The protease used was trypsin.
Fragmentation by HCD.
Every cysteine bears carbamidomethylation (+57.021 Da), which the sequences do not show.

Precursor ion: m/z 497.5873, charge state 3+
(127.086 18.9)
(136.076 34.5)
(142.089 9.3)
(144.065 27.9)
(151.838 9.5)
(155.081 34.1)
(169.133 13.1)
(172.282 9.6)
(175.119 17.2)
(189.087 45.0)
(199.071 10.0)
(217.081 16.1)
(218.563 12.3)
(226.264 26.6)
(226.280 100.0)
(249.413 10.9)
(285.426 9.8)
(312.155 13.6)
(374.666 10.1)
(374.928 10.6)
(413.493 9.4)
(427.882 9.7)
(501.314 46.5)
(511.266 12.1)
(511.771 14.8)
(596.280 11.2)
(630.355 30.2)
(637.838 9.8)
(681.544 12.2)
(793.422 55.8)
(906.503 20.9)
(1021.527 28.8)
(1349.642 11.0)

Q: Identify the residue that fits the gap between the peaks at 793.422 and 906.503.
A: The match is leucine or isoleucine (L/I): gap 113.081, residue mass 113.084.

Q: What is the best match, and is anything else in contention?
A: DTGPVDLYEPTKR
Estimated probability: 99%
Runners-up: none close

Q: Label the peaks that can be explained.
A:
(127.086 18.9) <GP-CO internal>
(136.076 34.5) <Y immonium>
(142.089 9.3) <n/a>
(144.065 27.9) <n/a>
(151.838 9.5) <n/a>
(155.081 34.1) <GP internal>
(169.133 13.1) <n/a>
(172.282 9.6) <n/a>
(175.119 17.2) <y1>
(189.087 45.0) <a2>
(199.071 10.0) <b2-H2O>
(217.081 16.1) <b2>
(218.563 12.3) <n/a>
(226.264 26.6) <n/a>
(226.280 100.0) <n/a>
(249.413 10.9) <n/a>
(285.426 9.8) <n/a>
(312.155 13.6) <PVD internal>
(374.666 10.1) <n/a>
(374.928 10.6) <n/a>
(413.493 9.4) <n/a>
(427.882 9.7) <n/a>
(501.314 46.5) <y4>
(511.266 12.1) <y8++>
(511.771 14.8) <y8++ M+1>
(596.280 11.2) <n/a>
(630.355 30.2) <y5>
(637.838 9.8) <y11++>
(681.544 12.2) <n/a>
(793.422 55.8) <y6>
(906.503 20.9) <y7>
(1021.527 28.8) <y8>
(1349.642 11.0) <n/a>

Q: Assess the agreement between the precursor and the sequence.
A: Error in ppm: -0.8 (calculated m/z 497.5877).

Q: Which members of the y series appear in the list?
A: y1, y4, y5, y6, y7, y8 and y11.

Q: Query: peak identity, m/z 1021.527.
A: At m/z 1021.527: y8, corresponding to the last 8 residues (DLYEPTKR), charge 1+.

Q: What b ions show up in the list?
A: b2.